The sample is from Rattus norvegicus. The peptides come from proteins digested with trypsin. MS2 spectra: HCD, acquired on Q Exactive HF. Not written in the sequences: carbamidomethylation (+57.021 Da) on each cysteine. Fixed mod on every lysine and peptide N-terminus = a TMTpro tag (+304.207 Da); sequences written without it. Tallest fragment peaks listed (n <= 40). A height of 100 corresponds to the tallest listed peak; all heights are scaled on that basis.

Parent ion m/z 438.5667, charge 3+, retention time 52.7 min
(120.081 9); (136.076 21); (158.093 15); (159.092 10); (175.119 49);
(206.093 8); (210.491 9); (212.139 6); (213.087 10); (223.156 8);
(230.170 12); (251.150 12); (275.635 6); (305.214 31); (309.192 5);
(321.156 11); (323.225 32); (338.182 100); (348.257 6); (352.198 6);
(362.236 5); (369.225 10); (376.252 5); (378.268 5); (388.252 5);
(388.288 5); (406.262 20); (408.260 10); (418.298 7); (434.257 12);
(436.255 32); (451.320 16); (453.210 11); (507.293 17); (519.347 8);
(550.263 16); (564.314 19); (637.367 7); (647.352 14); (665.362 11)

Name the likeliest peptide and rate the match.
MAGTVPDYR
Certainty: 99%

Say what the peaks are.
136.08 [imm. Y], 158.09 [y1-17], 175.12 [y1], 213.09 [int(PD)], 275.64 [y4^2], 305.21 [whole tag], 321.16 [y2-17], 338.18 [y2], 408.26 [a1], 436.26 [b1], 453.21 [y3], 507.29 [b2], 550.26 [y4], 564.31 [b3], 637.37 [a4], 647.35 [b4-18], 665.36 [b4]